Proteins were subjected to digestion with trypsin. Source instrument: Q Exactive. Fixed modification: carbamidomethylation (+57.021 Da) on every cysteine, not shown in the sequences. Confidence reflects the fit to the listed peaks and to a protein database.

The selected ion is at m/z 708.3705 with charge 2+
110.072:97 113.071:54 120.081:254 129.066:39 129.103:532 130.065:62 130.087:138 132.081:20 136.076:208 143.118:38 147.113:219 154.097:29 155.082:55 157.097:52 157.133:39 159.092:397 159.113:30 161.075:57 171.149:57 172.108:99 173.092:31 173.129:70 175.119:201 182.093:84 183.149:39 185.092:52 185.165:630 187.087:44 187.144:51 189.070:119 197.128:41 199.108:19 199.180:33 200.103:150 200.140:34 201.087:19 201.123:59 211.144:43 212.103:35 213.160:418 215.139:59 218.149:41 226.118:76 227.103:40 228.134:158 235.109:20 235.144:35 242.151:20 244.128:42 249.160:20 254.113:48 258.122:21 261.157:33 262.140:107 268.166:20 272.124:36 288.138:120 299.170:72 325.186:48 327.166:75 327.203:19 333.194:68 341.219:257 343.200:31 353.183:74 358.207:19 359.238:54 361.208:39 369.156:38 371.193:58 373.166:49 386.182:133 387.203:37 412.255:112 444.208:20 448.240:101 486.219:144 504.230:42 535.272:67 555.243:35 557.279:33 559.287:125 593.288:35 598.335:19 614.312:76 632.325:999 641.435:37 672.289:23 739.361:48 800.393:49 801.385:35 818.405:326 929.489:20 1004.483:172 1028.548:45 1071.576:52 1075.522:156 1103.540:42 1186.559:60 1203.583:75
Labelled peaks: y1-H2O at 129.103; y1-NH3 at 130.087; y1 at 147.113; int(PS-CO) at 157.097; W immonium at 159.092; int(QA-CO) at 172.108; int(PS) at 185.092; a2 at 185.165; int(QA) at 200.103; int(VQ-CO) at 200.140; b2 at 213.160; int(VQ) at 228.134; y2-H2O at 244.128; int(PSS-H2O) at 254.113; int(AW) at 258.122; y2 at 262.140; int(PSS) at 272.124; int(VQA) at 299.170; b3 at 341.219; y3-H2O at 343.200; y3 at 361.208; int(PSSV) at 371.193; int(WW) at 373.166; int(QAW) at 386.182; b4 at 412.255; y4 at 448.240; int(PSSVD) at 486.219; y5 at 535.272; y10-H2O²⁺ at 593.288; b5 at 598.335; y6-H2O at 614.312; y6 at 632.325; y7-H2O at 800.393; y7-NH3 at 801.385; y7 at 818.405; y8 at 1004.483; y9 at 1075.522; y10-NH3 at 1186.559; y10 at 1203.583
Rank 1: LVQAWWPSSVDK, 0.99
Precursor mass error: +1.4 ppm | Cleavages seen: 10 of 11 | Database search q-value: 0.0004 | Measured neutral mass: 1414.726 Da | Order taken from the database: L1-V2